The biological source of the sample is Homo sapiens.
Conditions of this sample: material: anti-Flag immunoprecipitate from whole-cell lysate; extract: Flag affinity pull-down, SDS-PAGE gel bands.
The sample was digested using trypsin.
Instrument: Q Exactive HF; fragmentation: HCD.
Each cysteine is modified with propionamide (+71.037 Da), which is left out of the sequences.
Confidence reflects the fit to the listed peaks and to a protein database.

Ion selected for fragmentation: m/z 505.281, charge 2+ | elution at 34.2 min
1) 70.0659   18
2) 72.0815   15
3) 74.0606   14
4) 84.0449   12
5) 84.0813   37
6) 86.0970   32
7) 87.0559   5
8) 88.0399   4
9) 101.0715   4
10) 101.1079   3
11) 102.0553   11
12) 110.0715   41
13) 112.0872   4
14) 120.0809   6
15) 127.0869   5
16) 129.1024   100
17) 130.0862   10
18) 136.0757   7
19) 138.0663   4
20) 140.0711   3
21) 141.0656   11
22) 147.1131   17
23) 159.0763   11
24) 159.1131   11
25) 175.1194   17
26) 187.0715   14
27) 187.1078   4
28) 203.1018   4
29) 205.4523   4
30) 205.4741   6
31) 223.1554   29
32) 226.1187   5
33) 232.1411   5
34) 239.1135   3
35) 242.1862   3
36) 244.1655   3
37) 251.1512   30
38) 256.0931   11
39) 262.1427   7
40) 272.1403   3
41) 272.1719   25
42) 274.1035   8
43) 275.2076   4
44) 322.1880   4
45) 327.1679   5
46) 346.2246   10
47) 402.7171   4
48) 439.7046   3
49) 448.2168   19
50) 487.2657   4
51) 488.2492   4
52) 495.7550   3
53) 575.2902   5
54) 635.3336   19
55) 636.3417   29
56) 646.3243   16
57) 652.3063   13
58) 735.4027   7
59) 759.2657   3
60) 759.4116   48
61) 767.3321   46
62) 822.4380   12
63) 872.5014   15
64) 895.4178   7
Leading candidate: HLLAASQNR
ID confidence: near certain
PTMs: none
Monoisotopic mass: 1008.5465 Da
Explained intensity: 32%
Backbone bonds with an ion: 5 of 8
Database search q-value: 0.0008
Protein's organism: Homo sapiens
Precursor neutral mass: 1008.547 Da
Stretches of unproven order: A5-N8
Peak identities: y7 = 759.4116; imm H = 110.0715; imm L/I = 86.0970; b2 = 251.1512; a2 = 223.1554; y1 = 175.1194; y6 = 646.3243; y8 = 872.5014; imm Q-NH3 = 84.0449; b3-H2O = 346.2246; y5 = 575.2902; imm N = 87.0559; imm Q = 101.0715; imm R-NH3 = 112.0872